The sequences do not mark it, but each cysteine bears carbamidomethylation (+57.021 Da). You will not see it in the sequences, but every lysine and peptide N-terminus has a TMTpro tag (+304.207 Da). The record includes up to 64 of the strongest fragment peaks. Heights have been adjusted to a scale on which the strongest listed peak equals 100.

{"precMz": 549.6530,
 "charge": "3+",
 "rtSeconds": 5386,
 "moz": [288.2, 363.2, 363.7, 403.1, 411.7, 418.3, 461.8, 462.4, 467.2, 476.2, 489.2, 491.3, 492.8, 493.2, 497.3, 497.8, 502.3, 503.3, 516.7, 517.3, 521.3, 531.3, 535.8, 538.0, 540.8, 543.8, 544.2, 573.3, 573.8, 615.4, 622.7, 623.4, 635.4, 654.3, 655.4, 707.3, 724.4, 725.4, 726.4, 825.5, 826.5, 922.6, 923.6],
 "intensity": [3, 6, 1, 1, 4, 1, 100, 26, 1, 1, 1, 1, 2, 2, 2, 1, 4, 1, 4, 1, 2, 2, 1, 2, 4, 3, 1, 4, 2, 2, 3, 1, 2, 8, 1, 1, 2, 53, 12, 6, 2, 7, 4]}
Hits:
1) GEYAPPLLVDLR (secure)
Chemical formula: C70[13C]7H124N16[15N]2O21
Monoisotopic mass: 1645.9364 Da
Error: +0.5 ppm
Intensity explained: 74%
Bonds covered: 6 of 11
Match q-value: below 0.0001
Source protein: ATP-binding protein (KY5_5832, A0A291QGC5)
Protein's organism: Streptomyces formicae
Neutral mass: 1645.937 Da
Annotation: 288.2 = y2; 461.8 = y8^2+; 497.3 = y9^2+; 502.3 = y4; 503.3 = y4 iso1; 516.7 = b7^2+; 573.3 = b8^2+; 615.4 = y5; 654.3 = b3; 655.4 = b3 iso1; 725.4 = b4; 726.4 = b4 iso1; 825.5 = y7; 826.5 = y7 iso1; 922.6 = y8; 923.6 = y8 iso1

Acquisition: Species of origin: Streptomyces formicae. Peptides were generated by digestion with trypsin. Mass spectrometer: Orbitrap Eclipse. Fragmentation method: CID. Fragment masses are of low resolution, good to about 0.5 m/z.